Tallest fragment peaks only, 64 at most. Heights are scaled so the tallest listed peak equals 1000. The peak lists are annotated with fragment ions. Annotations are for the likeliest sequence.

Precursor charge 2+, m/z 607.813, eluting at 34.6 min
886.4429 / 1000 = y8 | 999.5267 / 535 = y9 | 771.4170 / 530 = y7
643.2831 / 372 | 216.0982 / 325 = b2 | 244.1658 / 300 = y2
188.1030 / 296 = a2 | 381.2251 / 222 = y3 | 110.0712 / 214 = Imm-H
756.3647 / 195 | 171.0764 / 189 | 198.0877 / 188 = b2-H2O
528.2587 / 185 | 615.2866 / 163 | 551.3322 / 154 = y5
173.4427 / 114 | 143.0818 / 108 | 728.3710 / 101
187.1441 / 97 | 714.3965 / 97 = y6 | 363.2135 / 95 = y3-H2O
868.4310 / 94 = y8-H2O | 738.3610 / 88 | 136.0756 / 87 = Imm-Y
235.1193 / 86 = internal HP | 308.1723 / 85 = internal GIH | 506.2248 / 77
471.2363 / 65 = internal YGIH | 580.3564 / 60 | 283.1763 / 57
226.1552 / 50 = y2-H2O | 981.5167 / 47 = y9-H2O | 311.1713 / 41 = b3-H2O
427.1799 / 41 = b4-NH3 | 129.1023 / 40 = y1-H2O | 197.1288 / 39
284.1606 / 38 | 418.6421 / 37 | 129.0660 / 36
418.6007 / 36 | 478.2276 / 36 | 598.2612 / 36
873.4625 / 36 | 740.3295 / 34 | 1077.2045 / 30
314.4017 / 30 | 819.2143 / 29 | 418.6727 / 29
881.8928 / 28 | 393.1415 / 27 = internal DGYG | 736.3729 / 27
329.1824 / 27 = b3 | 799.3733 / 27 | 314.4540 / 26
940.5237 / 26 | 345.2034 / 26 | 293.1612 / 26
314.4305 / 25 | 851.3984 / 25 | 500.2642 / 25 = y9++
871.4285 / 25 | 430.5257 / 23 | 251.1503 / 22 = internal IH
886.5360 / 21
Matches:
1) NTLDGYGIHPK (very strong, 99%)
Formula: C54H83N15O17
Theoretical neutral mass: 1213.6091 Da
Share of listed intensity explained: 65%
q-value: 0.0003
Protein: Endoplasmic reticulum membrane sensor NFE2L1 (NFE2L1, Q14494)
Position in protein: 60-70
Species: Homo sapiens
Neutral mass: 1213.611 Da

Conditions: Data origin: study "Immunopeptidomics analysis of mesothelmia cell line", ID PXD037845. Taxonomy: Homo sapiens. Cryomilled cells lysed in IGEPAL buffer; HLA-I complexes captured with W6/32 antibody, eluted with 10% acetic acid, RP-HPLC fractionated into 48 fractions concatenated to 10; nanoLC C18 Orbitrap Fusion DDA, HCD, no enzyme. The peptides went into the measurement without being digested by a protease. The mass spectrometer used for acquisition was Orbitrap Fusion.